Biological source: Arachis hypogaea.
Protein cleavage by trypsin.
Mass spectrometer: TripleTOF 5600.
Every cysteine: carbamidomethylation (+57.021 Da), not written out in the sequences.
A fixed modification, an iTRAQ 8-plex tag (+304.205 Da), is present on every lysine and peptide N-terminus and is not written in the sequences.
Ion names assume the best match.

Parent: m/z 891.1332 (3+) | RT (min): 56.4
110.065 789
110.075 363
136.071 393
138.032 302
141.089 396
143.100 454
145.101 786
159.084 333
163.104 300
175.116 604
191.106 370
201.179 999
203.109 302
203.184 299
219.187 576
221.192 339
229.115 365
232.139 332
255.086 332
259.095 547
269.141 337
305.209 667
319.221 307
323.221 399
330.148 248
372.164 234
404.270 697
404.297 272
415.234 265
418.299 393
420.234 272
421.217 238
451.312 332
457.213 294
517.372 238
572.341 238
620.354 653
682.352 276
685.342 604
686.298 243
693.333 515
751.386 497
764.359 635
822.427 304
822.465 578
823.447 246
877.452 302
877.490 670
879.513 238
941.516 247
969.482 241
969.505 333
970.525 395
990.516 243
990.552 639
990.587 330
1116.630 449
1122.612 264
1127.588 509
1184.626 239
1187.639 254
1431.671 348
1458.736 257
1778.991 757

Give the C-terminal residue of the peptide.
Arginine [R].

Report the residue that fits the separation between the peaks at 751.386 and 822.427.
The separation is 71.041, consistent with alanine (A) at residue mass 71.037.

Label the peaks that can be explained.
175.116	y1
232.139	y2
305.209	cleaved tag
620.354	b3
751.386	b4
764.359	y8
822.427	b5
877.452	y9
969.505	b6
990.516	y10
1127.588	y11
1431.671	b10

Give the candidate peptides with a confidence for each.
VTDMAFFAEDLHLLASASTDGR
Estimated probability: 99%

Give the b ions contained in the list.
b3, b4, b5, b6 and b10.